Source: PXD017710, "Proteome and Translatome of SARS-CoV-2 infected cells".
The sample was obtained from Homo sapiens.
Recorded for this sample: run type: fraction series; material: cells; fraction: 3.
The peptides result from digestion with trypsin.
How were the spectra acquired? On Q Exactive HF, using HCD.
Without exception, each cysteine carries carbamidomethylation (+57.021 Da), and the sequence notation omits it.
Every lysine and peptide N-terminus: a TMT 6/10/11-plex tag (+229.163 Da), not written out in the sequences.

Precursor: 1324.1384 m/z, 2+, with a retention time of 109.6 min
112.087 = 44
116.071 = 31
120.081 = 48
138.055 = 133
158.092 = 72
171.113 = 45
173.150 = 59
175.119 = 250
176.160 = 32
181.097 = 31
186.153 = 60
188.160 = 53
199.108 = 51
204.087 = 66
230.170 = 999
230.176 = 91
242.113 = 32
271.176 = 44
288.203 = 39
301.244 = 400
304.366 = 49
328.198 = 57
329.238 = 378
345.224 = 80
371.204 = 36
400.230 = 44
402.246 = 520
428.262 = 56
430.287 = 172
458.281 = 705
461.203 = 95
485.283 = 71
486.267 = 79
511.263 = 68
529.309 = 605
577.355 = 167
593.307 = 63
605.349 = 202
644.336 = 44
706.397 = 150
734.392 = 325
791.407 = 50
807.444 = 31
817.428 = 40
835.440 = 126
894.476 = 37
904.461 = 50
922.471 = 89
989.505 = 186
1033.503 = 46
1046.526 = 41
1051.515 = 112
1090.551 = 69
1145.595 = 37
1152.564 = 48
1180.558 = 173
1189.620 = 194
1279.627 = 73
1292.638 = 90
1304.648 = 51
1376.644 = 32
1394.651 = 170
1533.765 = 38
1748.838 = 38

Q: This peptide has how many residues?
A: The peptide is 21 residues long.

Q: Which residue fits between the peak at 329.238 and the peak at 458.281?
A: Subtraction gives 129.043, which matches the residue mass of glutamate (E) (129.043).

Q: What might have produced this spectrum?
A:
1) VEFETSEEVDVTPTFDTM(ox)GLR - 0.99

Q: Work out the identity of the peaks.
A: 112.09 is immonium R-NH3; 120.08 is immonium F; 158.09 is y1-NH3; 171.11 is int. GL; 175.12 is y1; 181.10 is int. TP-H2O; 199.11 is int. TP; 230.17 is intact tag; 271.18 is y2-NH3; 288.20 is y2; 301.24 is a1; 328.20 is y3-NH3; 329.24 is b1; 345.22 is y3; 428.26 is y4-CH4SO; 430.29 is a2; 458.28 is b2; 461.20 is int. PTFD; 529.31 is y5-CH4SO; 577.36 is a3; 593.31 is y5; 605.35 is b3; 644.34 is y6-CH4SO; 706.40 is a4; 734.39 is b4; 791.41 is y7-CH4SO; 807.44 is a5; 817.43 is b5-H2O; 835.44 is b5; 894.48 is a6; 904.46 is b6-H2O; 922.47 is b6; 989.51 is y9-CH4SO; 1033.50 is b7-H2O; 1051.52 is b7; 1090.55 is y10-CH4SO; 1152.56 is a8; 1180.56 is b8; 1189.62 is y11-CH4SO; 1279.63 is b9; 1304.65 is y12-CH4SO; 1376.64 is b10-H2O; 1394.65 is b10; 1748.84 is y16-CH4SO

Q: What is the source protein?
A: Eukaryotic initiation factor 4A-III (EIF4A3, P38919), residues 26 to 46.

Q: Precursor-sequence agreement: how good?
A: Calc. m/z 1324.1360, error +1.8 ppm.

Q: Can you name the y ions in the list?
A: y1, y2, y3 and y5.

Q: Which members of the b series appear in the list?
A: b1, b2, b3, b4, b5, b6, b7, b8, b9 and b10.